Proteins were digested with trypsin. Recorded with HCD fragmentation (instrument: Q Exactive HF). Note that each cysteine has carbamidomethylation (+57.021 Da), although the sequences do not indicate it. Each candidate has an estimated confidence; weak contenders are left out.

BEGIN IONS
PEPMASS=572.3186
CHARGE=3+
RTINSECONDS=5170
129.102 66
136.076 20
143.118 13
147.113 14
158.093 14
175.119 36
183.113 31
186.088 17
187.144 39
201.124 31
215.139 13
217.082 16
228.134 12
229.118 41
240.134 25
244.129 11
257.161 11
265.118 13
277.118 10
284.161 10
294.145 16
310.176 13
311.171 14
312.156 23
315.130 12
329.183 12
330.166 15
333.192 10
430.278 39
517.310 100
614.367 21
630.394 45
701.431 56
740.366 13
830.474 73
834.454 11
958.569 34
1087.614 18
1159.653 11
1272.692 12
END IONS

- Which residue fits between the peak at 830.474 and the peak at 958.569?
  They sit 128.095 apart, and that matches lysine (K) (residue mass 128.095).

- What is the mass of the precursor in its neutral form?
  Result 1713.934 Da; calc: (m/z − 1.00728) × 3.

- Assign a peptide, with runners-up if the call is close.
  LDTLNAEKEALSGVVR
P(correct): 99%
Other contenders: n/a

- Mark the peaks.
  175.119 [y1], 430.278 [y4], 517.310 [y5], 630.394 [y6], 701.431 [y7], 830.474 [y8], 958.569 [y9], 1087.614 [y10], 1272.692 [y12], 229.118 [b2], 330.166 [b3], 158.093 [y1-NH3], 257.161 [y2-NH3], 312.156 [b3-H2O], 201.124 [a2], 186.088 [internal NA], 187.144 [internal TL-CO], 215.139 [internal TL], 217.082 [internal DT], 228.134 [internal LN], 244.129 [internal SGV], 311.171 [internal TLN-H2O], 315.130 [internal NAE], 329.183 [internal TLN]

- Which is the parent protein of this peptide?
  Huntingtin-interacting protein 1-related protein (Hip1r, Q9JKY5), residues 549 to 564.

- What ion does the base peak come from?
  The peak at m/z 517.310 is the ion y5, which here means the last 5 residues (SGVVR), charge 1+.

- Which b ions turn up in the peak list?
  b2 and b3.

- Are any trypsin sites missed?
  1 in total, after K8.